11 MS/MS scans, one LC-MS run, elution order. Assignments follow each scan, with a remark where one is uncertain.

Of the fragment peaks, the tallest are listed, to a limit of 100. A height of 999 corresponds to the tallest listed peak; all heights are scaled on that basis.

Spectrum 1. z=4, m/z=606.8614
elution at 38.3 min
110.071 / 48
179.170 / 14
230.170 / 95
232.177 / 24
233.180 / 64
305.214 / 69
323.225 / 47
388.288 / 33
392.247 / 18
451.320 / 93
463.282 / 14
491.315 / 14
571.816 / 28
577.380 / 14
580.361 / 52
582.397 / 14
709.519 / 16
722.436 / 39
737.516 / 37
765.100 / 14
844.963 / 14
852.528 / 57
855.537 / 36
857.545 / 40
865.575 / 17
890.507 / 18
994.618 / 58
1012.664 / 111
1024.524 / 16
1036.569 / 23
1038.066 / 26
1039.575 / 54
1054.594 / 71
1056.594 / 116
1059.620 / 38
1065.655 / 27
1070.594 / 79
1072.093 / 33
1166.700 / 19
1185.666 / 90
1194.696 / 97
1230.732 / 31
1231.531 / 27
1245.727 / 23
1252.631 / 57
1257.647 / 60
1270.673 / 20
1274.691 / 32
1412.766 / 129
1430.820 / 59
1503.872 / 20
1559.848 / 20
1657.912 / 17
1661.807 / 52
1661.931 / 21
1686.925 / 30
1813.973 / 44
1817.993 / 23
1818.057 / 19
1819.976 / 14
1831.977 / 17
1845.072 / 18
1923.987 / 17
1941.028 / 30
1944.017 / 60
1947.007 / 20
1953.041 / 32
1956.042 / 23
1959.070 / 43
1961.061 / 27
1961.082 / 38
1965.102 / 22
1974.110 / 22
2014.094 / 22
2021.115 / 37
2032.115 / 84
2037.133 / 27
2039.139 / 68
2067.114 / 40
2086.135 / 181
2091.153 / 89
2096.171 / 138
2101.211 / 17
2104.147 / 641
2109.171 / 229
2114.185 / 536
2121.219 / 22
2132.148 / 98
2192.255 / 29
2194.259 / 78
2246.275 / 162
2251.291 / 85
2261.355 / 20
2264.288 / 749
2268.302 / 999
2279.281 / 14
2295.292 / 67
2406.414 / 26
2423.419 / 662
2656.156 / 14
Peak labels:
305.214,whole tag
451.320,y1
580.361,y2
709.519,a1
737.516,b1
865.575,b2
994.618,b3
1012.664,y3
1065.655,b4
1166.700,a5
1194.696,b5
1230.732,y4
1412.766,b6
1430.820,y6
1559.848,y7
1845.072,b7
1974.110,b8
What it could be:
1) [+304.2071]-K[+304.2071]QEAEW[+31.9898]K[+304.2071]EK[+304.2071]: 0.40

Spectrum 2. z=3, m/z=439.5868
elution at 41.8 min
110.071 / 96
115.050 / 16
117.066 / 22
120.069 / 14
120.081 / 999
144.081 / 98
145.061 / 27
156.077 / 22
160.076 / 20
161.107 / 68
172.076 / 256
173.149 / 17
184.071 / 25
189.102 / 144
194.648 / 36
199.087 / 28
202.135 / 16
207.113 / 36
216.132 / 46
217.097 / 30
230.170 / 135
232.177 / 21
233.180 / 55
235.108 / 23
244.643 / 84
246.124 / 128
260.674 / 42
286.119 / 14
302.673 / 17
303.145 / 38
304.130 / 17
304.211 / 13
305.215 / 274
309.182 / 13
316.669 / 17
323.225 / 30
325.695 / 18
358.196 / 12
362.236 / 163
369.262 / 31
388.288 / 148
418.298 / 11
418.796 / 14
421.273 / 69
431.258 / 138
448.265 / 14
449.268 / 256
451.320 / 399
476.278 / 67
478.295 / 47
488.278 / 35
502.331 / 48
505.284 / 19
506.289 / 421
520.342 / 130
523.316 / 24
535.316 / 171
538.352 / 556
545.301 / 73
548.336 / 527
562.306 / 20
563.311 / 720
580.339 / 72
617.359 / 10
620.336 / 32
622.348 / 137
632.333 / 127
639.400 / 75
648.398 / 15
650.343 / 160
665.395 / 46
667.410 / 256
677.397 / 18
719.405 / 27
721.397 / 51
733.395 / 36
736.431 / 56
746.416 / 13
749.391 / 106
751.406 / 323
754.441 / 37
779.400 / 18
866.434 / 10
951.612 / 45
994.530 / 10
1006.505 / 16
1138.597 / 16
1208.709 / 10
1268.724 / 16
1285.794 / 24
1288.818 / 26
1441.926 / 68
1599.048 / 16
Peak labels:
115.050,internal GG
117.066,internal SG-CO
120.081,F immonium
145.061,internal SG
189.102,internal FS[-18.0106]-CO
199.087,internal FS[-18.0106]-H2O
207.113,internal SF-CO
217.097,internal FS[-18.0106]
235.108,internal SF
260.674,y2 2+
286.119,internal SFS[-18.0106]-H2O
304.130,internal SFS[-18.0106]
305.215,whole tag
325.695,y3-NH3 2+
362.236,b1
421.273,a2
431.258,b2-H2O
449.268,b2
451.320,y1
478.295,a3
488.278,b3-H2O
502.331,y2-H2O
506.289,b3
520.342,y2
535.316,a4
545.301,b4-H2O
563.311,b4
622.348,a5
632.333,b5-H2O
650.343,b5
667.410,y3
736.431,y4-H2O
754.441,y4
779.400,b6-H2O
866.434,b7
What it could be:
1) [+304.2071]-GSGGSFS[-18.0106]K[+304.2071]: 0.90

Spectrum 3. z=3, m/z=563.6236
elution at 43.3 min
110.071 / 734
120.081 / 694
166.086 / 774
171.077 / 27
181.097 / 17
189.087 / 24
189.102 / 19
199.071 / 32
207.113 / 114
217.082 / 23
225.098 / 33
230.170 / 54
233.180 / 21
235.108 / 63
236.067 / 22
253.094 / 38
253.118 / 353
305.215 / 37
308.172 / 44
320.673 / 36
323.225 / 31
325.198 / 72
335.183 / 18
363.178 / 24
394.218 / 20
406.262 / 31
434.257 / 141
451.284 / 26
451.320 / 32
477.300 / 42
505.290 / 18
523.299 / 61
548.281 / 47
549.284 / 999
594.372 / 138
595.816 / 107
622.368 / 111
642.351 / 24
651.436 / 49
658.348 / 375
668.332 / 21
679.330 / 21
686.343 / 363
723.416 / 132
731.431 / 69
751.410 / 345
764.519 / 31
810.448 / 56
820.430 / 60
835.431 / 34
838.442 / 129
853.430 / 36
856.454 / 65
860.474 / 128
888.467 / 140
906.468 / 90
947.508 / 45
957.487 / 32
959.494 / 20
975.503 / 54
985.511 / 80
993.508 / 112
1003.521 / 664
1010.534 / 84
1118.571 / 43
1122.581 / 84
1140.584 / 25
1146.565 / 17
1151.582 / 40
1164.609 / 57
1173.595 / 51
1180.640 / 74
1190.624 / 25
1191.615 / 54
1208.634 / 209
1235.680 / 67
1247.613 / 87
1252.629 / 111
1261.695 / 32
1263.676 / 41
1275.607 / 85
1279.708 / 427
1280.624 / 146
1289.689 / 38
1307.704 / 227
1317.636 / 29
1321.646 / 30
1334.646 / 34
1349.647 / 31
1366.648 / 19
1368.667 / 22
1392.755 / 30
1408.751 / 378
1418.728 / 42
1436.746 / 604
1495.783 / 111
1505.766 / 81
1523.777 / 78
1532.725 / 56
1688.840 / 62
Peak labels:
110.071,H immonium
120.081,F immonium
166.086,y1
189.087,internal ES-CO
199.071,internal ES-H2O
217.082,internal ES
225.098,internal DH-CO
235.108,y2-H2O
253.094,internal DH
253.118,y2
305.215,whole tag
325.198,internal PAR
406.262,a1
434.257,b1
523.299,internal PARPT
549.284,b2
595.816,b8-H2O 2+
622.368,internal PARPTV
658.348,a3
668.332,b3-H2O
679.330,y6
686.343,b3
835.431,y7
906.468,y8
985.511,y9-H2O
993.508,b6-NH3
1003.521,y9
1010.534,b6
1140.584,y10
1180.640,a8
1190.624,b8-H2O
1191.615,b8-NH3
1208.634,b8
1279.708,a9
1289.689,b9-H2O
1307.704,b9
1408.751,a10
1418.728,b10-H2O
1436.746,b10
1495.783,a11
1505.766,b11-H2O
1523.777,b11
What it could be:
1) [+304.2071]-EDHPARPTVESF: 0.99
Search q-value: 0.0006; Specificity: one end was not made by the enzyme

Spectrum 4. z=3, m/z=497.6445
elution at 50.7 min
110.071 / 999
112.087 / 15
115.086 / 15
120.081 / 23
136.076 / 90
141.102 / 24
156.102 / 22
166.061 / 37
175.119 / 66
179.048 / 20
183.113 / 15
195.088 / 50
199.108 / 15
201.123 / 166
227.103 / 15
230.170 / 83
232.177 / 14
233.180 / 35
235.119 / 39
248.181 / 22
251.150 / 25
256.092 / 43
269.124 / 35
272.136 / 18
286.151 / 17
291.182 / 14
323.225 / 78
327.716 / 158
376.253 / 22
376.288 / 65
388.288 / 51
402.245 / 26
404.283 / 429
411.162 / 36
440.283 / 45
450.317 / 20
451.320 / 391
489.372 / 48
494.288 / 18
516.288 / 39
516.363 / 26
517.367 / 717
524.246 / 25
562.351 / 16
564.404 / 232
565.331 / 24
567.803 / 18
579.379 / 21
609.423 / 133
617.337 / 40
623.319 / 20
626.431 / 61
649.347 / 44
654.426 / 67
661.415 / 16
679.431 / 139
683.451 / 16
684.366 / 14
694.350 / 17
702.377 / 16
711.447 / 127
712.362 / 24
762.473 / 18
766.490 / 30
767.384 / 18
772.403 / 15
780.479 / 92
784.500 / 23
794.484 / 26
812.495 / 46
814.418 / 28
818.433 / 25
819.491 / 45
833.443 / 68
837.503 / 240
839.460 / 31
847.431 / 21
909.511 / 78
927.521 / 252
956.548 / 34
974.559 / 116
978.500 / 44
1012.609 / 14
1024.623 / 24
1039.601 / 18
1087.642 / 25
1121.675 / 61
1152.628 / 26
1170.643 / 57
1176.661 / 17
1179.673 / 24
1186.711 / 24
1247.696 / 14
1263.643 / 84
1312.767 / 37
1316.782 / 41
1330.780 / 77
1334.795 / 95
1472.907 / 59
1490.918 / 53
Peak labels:
110.071,H immonium
195.088,internal HG
251.150,internal IH
327.716,b3 2+
376.288,a1
404.283,b1
411.162,internal HGTD
451.320,y1
489.372,a2
517.367,b2
564.404,y2
626.431,a3
654.426,b3
661.415,y3-H2O
679.431,y3
683.451,a4
711.447,b4
762.473,y4-H2O
780.479,y4
784.500,a5
794.484,b5-H2O
812.495,b5
819.491,y5-H2O
837.503,y5
909.511,b6-H2O
927.521,b6
956.548,y6-H2O
974.559,y6
1087.642,y7
1490.918,parent
What it could be:
1) [+304.2071]-VIHGTDLK[+304.2071]: 0.99
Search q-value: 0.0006; Specificity: one end was not made by the enzyme

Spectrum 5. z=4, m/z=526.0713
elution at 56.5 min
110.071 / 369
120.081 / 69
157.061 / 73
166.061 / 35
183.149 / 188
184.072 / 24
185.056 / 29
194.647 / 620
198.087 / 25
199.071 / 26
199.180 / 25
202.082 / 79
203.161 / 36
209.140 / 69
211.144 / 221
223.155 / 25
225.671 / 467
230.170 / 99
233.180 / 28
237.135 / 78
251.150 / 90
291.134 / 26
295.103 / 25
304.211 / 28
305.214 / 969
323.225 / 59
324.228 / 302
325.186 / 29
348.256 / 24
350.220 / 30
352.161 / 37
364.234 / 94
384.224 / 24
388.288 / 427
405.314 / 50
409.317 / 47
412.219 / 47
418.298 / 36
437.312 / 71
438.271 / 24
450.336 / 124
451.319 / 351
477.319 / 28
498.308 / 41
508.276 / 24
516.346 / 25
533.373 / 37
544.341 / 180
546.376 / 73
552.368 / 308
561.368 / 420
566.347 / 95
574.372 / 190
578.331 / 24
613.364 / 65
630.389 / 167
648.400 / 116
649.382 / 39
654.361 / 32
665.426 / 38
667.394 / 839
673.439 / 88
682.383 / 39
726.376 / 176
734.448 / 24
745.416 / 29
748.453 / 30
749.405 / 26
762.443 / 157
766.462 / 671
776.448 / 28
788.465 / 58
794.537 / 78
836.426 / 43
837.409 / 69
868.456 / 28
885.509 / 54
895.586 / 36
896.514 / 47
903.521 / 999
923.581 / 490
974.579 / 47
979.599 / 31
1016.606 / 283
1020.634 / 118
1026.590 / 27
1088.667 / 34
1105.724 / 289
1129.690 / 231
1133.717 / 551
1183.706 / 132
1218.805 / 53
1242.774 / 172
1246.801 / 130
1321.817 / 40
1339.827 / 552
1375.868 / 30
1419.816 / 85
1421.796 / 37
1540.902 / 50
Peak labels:
110.071,H immonium
183.149,internal PL-CO
184.072,internal SN-H2O
202.082,internal SN
209.140,internal HV-CO
211.144,internal PL
223.155,internal IH-CO
237.135,internal HV
251.150,internal IH
305.214,whole tag
324.228,internal PLL
325.186,internal NPL
350.220,internal IHV
352.161,internal HVD
364.234,internal LIH
405.314,a1
412.219,internal SNPL
437.312,internal PLLI
438.271,internal NPLL
451.319,y1
477.319,internal LLIH
533.373,a2
544.341,b2-NH3
552.368,y2
561.368,b2
574.372,internal PLLIH
630.389,b3-H2O
648.400,b3
649.382,y3-H2O
667.394,y3
673.439,internal PLLIHV
734.448,a4
745.416,b4-NH3
748.453,y4-H2O
762.443,b4
766.462,y4
885.509,y5-H2O
903.521,y5
1016.606,y6
1129.690,y7
1242.774,y8
1321.817,y9-H2O
1339.827,y9
1540.902,y11
What it could be:
1) K[+304.2071]QSNPLLIHVDTK[+304.2071]: 0.75
2) [+304.2071]-KQSNPLLIHVDTK[+304.2071]: 0.20
The fragments leave the site open.

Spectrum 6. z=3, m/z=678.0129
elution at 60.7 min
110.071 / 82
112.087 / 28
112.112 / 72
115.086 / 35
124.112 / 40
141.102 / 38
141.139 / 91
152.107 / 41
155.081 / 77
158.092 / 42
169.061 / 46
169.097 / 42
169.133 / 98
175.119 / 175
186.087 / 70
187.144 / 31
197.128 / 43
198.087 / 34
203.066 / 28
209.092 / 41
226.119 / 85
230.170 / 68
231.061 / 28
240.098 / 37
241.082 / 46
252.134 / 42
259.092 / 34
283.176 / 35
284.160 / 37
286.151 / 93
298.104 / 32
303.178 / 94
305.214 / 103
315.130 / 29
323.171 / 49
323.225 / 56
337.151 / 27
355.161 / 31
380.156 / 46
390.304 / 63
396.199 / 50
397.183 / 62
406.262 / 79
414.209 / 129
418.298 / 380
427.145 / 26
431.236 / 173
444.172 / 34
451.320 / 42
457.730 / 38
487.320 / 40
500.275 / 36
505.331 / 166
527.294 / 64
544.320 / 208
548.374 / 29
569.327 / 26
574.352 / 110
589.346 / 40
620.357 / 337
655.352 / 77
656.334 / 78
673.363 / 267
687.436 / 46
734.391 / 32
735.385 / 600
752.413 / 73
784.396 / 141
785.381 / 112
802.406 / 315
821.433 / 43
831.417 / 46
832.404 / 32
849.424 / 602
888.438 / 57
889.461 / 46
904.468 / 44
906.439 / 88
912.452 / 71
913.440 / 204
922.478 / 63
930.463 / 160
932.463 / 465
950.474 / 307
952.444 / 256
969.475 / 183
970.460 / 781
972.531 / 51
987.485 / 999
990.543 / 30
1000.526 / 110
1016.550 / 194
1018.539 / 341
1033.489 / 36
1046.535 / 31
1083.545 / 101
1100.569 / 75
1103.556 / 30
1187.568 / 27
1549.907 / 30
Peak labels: none made
What it could be: no reliable match

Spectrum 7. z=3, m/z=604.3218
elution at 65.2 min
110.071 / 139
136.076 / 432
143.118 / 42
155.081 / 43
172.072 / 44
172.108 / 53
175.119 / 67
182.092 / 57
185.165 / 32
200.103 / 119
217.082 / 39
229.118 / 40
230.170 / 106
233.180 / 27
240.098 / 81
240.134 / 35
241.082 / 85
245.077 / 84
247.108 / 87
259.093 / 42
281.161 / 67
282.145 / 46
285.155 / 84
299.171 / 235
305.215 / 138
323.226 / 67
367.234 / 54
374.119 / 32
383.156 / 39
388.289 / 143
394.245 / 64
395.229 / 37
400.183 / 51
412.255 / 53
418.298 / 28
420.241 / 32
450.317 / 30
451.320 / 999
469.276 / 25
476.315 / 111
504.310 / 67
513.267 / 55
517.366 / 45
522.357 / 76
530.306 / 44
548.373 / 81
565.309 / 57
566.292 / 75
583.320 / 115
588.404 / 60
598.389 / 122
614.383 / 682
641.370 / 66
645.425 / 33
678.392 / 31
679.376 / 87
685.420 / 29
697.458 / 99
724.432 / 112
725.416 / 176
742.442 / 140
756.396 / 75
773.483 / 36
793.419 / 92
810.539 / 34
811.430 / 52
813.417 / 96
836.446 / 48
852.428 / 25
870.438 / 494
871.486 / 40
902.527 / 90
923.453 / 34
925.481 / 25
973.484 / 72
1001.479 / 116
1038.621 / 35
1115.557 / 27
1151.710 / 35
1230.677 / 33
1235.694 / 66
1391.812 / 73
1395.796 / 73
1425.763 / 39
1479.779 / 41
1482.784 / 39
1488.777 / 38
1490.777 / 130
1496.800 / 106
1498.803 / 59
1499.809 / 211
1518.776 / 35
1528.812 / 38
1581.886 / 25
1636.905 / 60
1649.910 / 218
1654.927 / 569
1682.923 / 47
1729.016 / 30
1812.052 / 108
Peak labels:
136.076,Y immonium
172.108,a2
182.092,b2-H2O
200.103,b2
281.161,b3-H2O
282.145,b3-NH3
285.155,internal IGN
299.171,b3
305.215,whole tag
374.119,internal DEE
394.245,b4-H2O
395.229,b4-NH3
400.183,internal GNLD
412.255,b4
451.320,y1
469.276,b5
565.309,b6-H2O
566.292,b6-NH3
583.320,b6
614.383,y2
678.392,b7-H2O
679.376,b7-NH3
724.432,y3-H2O
725.416,y3-NH3
742.442,y3
793.419,b8-H2O
811.430,b8
871.486,y4
923.453,b9-NH3
1115.557,y6
What it could be:
1) QAVIGNLDEEQYK[+304.2071]: 0.99
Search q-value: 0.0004

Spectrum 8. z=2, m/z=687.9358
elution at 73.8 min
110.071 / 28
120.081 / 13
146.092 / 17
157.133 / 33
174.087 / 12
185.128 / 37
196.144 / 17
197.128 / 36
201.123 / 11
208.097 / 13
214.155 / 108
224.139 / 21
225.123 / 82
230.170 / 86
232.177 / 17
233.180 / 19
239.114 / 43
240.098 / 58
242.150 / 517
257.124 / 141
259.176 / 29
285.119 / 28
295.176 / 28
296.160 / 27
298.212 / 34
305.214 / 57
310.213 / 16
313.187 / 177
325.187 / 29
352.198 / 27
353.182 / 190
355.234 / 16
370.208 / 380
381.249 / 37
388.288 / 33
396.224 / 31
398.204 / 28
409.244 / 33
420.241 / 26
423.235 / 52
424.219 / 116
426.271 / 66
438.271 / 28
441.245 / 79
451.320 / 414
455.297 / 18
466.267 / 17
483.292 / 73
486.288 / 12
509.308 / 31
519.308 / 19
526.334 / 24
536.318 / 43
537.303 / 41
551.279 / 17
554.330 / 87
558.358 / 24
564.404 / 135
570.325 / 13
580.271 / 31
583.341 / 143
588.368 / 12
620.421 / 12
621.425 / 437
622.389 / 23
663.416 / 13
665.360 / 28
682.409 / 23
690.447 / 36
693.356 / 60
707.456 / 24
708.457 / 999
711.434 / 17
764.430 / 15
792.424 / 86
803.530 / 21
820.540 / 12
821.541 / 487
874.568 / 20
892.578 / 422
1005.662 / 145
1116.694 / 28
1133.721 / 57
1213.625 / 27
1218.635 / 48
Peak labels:
157.133,internal LA-CO
185.128,internal LA
201.123,internal IS
214.155,a2
224.139,b2-H2O
225.123,b2-NH3
242.150,b2
257.124,internal QQ
298.212,internal LAI
305.214,whole tag
313.187,internal QLA
352.198,b3-H2O
353.182,b3-NH3
370.208,b3
426.271,internal QLAI
441.245,internal QQLA
451.320,y1
455.297,a4
466.267,b4-NH3
483.292,b4
526.334,a5
536.318,b5-H2O
537.303,b5-NH3
554.330,b5
558.358,y8-H2O 2+
564.404,y2
621.425,y3
622.389,y9-H2O 2+
690.447,y4-H2O
708.457,y4
803.530,y5-H2O
821.541,y5
874.568,y6-H2O
892.578,y6
1005.662,y7
1116.694,y8-NH3
1133.721,y8
What it could be:
1) IQQLAISGLK[+304.2071]: 0.99
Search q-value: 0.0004

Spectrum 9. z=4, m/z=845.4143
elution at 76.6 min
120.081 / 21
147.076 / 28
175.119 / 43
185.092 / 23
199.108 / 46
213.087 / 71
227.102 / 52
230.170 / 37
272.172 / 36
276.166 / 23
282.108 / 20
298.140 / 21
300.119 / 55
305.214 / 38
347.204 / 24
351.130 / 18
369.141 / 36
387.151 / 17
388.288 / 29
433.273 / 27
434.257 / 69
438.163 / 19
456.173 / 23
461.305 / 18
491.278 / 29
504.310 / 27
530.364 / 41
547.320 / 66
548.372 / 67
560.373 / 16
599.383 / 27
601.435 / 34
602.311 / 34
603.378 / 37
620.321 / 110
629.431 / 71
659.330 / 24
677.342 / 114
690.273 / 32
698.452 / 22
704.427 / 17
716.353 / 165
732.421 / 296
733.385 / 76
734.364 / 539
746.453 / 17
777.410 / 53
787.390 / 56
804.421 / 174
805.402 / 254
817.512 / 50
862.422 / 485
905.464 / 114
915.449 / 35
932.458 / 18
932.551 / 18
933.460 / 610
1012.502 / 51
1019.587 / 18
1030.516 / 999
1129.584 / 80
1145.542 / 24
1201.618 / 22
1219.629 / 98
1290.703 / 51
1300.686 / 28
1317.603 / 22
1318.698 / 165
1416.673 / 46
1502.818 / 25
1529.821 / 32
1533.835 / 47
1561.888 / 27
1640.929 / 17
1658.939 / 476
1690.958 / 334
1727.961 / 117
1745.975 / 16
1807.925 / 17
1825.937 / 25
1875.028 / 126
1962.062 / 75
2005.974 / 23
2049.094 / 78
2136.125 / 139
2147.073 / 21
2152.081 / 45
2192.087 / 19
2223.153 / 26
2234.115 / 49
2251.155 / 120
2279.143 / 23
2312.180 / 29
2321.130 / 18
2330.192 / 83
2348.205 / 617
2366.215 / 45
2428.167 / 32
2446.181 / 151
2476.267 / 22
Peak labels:
120.081,F immonium
175.119,y1
185.092,internal PD-CO
199.108,internal PE-CO
213.087,internal PD
227.102,internal PE
276.166,y2
282.108,internal PDS-H2O
298.140,internal PEA
300.119,internal PDS
305.214,whole tag
347.204,y3
387.151,internal PDSS
434.257,b1
491.278,b2
530.364,internal PK[+304.2071]
547.320,y5
602.311,b3-H2O
620.321,b3
629.431,internal PK[+304.2071]V
659.330,b4-H2O
677.342,b4
733.385,y7
734.364,b5
777.410,a6
787.390,b6-H2O
804.421,y8
805.402,b6
862.422,b7
905.464,a8
915.449,b8-H2O
933.460,b8
1012.502,b9-H2O
1030.516,b9
1129.584,y11
1145.542,b10
1416.673,b23 2+
1561.888,y12
1640.929,y13-H2O
1658.939,y13
1727.961,y14-H3PO4
1807.925,y14-H2O
1825.937,y14
1875.028,y15-H3PO4
1962.062,y16-H3PO4
2049.094,y17-H3PO4
2136.125,y18-H3PO4
2147.073,y17
2152.081,b17-H3PO4
2234.115,y18
2251.155,b18-H3PO4
2348.205,b19-H3PO4
2428.167,b19-H2O
2446.181,b19
2476.267,y22-H3PO4
What it could be:
1) [+304.2071]-EGEGGAGAPDSSSFS[+79.9663]PK[+304.2071]VPEAGESLATR: 0.95
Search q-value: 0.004

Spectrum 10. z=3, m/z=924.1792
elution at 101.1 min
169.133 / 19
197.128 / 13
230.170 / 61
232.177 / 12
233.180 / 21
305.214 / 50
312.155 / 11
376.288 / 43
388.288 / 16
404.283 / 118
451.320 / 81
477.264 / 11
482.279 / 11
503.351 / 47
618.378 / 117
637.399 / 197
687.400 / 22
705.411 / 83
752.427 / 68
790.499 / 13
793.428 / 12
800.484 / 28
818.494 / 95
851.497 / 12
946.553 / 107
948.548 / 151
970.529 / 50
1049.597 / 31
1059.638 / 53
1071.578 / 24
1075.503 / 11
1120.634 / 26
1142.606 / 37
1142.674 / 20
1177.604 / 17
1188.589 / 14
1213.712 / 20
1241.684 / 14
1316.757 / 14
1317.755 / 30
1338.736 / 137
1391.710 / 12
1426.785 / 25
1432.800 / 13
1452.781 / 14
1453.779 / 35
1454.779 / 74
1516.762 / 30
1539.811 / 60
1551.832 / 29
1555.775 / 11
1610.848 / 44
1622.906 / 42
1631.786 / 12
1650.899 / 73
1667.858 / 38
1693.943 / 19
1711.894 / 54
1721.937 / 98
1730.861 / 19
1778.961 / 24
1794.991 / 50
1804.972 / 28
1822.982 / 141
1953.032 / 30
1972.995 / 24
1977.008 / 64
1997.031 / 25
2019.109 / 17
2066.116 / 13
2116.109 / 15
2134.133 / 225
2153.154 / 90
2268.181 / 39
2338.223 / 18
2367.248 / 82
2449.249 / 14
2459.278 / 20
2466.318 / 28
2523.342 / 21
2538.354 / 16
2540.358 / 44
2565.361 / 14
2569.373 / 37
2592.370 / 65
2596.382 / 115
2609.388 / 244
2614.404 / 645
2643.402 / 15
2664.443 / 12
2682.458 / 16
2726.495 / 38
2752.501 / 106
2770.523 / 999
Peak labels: none made
What it could be: no peptide assigned

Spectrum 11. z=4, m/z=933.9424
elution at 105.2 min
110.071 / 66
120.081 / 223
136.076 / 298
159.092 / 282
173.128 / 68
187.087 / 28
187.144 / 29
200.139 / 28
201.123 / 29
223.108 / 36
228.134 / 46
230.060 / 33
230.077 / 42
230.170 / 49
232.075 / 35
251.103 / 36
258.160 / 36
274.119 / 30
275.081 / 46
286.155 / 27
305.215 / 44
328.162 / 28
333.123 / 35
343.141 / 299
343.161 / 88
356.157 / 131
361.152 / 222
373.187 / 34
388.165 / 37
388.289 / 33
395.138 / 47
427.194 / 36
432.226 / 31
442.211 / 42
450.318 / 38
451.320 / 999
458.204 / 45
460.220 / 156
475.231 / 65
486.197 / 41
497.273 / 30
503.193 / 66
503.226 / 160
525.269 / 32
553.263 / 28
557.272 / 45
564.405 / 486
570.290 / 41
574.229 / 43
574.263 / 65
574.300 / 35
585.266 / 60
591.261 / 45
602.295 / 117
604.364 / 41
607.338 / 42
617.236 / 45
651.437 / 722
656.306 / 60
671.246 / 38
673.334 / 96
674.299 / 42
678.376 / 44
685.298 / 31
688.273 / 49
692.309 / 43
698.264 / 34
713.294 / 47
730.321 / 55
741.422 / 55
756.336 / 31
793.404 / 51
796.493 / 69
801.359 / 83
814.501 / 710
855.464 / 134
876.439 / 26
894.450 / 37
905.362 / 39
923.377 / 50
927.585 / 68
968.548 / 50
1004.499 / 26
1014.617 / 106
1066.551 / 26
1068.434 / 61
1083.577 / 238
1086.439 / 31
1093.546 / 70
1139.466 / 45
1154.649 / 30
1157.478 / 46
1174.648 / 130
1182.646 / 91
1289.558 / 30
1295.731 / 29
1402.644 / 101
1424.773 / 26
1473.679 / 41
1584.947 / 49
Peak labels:
120.081,F immonium
136.076,Y immonium
159.092,W immonium
173.128,internal SI-CO
200.139,internal NI-CO
201.123,internal SI
223.108,internal YS-CO
228.134,internal NI
230.077,internal DN
232.075,internal C[+57.0215]A
251.103,internal YS
258.160,internal WV-CO
274.119,internal SW
275.081,internal C[+57.0215]GG
286.155,internal WV
305.215,whole tag
333.123,internal TC[+57.0215]A
343.141,b3-H2O
343.161,internal LDN
356.157,internal PSGN
361.152,b3
373.187,internal SWV
388.165,internal NIC[+57.0215]
395.138,internal C[+57.0215]AY
432.226,a4
442.211,b4-H2O
451.320,y1
460.220,b4
503.193,internal DNIC[+57.0215]
503.226,internal PSGNF
564.405,y2
591.261,b5
602.295,internal PSGNFV
651.437,y3
674.299,b6-H2O
692.309,b6
796.493,y4-H2O
814.501,y4
905.362,b8-H2O
923.377,b8
927.585,y5
1014.617,y6
1068.434,b9-H2O
1086.439,b9
1139.466,b10-H2O
1157.478,b10
1174.648,y7
What it could be:
1) SSWVMTC[+57.0215]AYAPSGNFVAC[+57.0215]GGLDNIC[+57.0215]SIYSLK[+304.2071]: 0.90
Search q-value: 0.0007

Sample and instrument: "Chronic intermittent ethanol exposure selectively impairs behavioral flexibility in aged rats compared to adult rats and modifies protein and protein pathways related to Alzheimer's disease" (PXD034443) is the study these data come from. In terms of species, the sample is from Rattus norvegicus. Proteins were subjected to digestion with trypsin. The mass spectrometer used for acquisition was Q Exactive HF.